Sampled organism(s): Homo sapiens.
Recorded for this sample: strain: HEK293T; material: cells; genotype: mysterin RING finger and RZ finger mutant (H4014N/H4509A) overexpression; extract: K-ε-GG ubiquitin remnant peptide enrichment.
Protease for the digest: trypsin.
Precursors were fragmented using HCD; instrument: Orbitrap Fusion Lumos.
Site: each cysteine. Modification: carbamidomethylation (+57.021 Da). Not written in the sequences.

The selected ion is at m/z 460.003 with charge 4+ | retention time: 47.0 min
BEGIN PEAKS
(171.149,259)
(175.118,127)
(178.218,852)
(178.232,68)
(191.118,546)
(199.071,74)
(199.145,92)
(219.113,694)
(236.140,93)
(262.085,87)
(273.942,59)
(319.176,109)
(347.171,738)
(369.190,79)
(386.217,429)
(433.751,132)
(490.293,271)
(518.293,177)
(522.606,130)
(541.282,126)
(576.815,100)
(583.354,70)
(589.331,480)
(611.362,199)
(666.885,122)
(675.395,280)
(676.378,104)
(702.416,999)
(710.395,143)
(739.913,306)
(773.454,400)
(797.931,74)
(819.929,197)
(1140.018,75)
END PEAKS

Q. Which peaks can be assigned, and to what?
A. 171.15 (a_2); 175.12 (y_1); 199.15 (b_2); 369.19 (y_3-NH3); 386.22 (y_3); 433.75 (y_7^2); 490.29 (y_8^2); 611.36 (y_9^2); 666.89 (y_10-NH3^2); 675.40 (y_10^2); 710.40 (y_6); 739.91 (y_11^2); 819.93 (y_12^2)

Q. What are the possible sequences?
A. VVCEQK(gg)LRPNIPNR
Confidence: 99%

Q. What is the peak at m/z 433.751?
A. mz=433.751; ion=y_7^2; description=the last 7 residues (RPNIPNR), charge 2+

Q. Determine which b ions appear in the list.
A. b2.

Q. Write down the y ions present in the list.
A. y1, y3, y6, y7, y8, y9, y10, y11 and y12.

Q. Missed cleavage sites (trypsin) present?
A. There are none.